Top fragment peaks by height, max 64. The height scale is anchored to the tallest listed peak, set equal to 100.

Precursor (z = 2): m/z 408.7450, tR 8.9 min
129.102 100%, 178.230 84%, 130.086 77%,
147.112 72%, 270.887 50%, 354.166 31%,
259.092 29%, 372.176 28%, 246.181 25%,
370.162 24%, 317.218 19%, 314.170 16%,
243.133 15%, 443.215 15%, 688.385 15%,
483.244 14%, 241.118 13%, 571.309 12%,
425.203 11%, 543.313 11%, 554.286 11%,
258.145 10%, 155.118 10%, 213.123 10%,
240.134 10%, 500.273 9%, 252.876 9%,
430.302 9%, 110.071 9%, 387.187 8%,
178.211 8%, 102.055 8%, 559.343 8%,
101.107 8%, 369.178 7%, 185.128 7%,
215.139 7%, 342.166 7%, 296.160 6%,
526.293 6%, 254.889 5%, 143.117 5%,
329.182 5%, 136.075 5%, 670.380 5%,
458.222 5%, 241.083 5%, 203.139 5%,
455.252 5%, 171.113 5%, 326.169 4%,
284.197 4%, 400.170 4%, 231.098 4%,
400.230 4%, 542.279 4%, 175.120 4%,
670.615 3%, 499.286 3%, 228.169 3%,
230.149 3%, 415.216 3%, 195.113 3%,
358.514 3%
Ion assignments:
101.107 → a1
102.055 → imm(E)
129.102 → y1-H2O
130.086 → y1-NH3
147.112 → y1
228.169 → y2-H2O
230.149 → a2
240.134 → b2-H2O
241.118 → b2-NH3
246.181 → y2
258.145 → b2
284.197 → internal-LAV
296.160 → internal-ELA-H2O
314.170 → internal-ELA
317.218 → y3
354.166 → internal-EEL-H2O
369.178 → b3-H2O
370.162 → b3-NH3
372.176 → internal-EEL
387.187 → b3
400.230 → p-NH3^2
430.302 → y4
443.215 → internal-EELA
483.244 → b4-NH3
500.273 → b4
543.313 → a5
554.286 → b5-NH3
559.343 → y5
571.309 → b5
670.380 → b6
688.385 → y6
Possible sequences:
- KEELAVK, probability 99%
Calculated mass: 815.4753 Da
Bonds covered: 6 of 6
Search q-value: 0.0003
Precursor neutral mass: 815.475 Da
Residues whose order the peaks leave open: none

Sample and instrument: organism=Arabidopsis thaliana. Enzyme: trypsin. The fragmentation method was HCD.